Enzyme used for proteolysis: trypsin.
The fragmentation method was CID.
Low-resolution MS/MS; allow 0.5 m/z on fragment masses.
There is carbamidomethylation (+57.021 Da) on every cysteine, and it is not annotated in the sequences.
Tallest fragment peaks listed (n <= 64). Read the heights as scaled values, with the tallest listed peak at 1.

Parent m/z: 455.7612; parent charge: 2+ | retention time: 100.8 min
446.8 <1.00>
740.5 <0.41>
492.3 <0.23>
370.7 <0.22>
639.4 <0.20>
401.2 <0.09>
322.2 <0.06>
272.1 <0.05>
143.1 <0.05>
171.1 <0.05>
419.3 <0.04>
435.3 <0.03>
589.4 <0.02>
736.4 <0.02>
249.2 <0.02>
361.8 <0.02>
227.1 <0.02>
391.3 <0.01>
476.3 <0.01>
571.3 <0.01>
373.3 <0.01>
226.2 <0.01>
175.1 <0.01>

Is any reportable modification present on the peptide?
No, none to report.

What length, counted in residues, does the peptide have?
8 amino acid residues.

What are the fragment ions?
322.2 [y2]; 435.3 [y3]; 492.3 [y4]; 639.4 [y5]; 740.5 [y6]; 370.7 [y6++]; 171.1 [b2]; 272.1 [b3]; 419.3 [b4]; 476.3 [b5]; 589.4 [b6]; 736.4 [b7]; 401.2 [b4-H2O]; 571.3 [b6-H2O]; 143.1 [a2]; 446.8 [parent-H2O++]

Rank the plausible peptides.
GITFGLFR, probability 99%

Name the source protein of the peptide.
cysteine-S-conjugate beta-lyase (NWMN_0350, A0A0H3K6W7), residues 346 to 353.

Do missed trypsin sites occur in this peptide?
None.

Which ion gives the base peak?
The ion parent-H2O++ accounts for m/z 446.8: the whole peptide after loss of water.